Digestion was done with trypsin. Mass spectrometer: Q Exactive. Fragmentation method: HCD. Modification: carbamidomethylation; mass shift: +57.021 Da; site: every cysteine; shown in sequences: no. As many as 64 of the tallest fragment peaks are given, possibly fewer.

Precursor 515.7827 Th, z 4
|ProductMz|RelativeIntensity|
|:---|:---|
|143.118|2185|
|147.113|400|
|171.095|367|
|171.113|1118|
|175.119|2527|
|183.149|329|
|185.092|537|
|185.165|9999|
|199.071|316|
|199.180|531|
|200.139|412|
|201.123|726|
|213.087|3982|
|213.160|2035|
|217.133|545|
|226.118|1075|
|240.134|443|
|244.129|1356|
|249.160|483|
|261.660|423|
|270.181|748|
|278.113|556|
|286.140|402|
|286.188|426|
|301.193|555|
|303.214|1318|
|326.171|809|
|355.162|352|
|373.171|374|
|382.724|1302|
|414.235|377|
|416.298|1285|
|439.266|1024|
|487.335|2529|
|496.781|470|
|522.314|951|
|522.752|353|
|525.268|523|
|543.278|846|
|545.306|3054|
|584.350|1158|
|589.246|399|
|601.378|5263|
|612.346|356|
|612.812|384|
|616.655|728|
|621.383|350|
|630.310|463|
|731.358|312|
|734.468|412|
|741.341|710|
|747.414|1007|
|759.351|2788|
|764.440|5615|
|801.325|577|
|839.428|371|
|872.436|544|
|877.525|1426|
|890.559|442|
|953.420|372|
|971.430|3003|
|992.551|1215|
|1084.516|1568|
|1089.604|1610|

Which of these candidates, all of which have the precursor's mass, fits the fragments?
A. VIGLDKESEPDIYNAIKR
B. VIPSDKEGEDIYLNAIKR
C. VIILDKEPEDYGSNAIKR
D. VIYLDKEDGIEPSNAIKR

It is A, VIGLDKESEPDIYNAIKR.

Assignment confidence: 99%
Peak identities:
y(1): 175.119
y(2): 303.214
y(3): 416.298
y(4): 487.335
y(5): 601.378
y(5)²⁺: 301.193
y(6): 764.440
y(6)²⁺: 382.724
y(7): 877.525
y(7)²⁺: 439.266
y(8): 992.551
y(8)²⁺: 496.781
y(9): 1089.604
y(9)²⁺: 545.306
y(14)²⁺: 839.428
y(16)³⁺: 616.655
b(2): 213.160
b(3): 270.181
y(2)-NH3: 286.188
y(3)-NH3²⁺: 200.139
y(5)-NH3: 584.350
y(6)-NH3: 747.414
a(2): 185.165
internal-IG-CO: 143.118
internal-IG: 171.113
internal-PD-CO: 185.092
internal-PD: 213.087
internal-DK: 244.129
internal-YN: 278.113
internal-GLD: 286.140
internal-PDI: 326.171
internal-DKE-H2O: 355.162
internal-DKE: 373.171
internal-GLDK: 414.235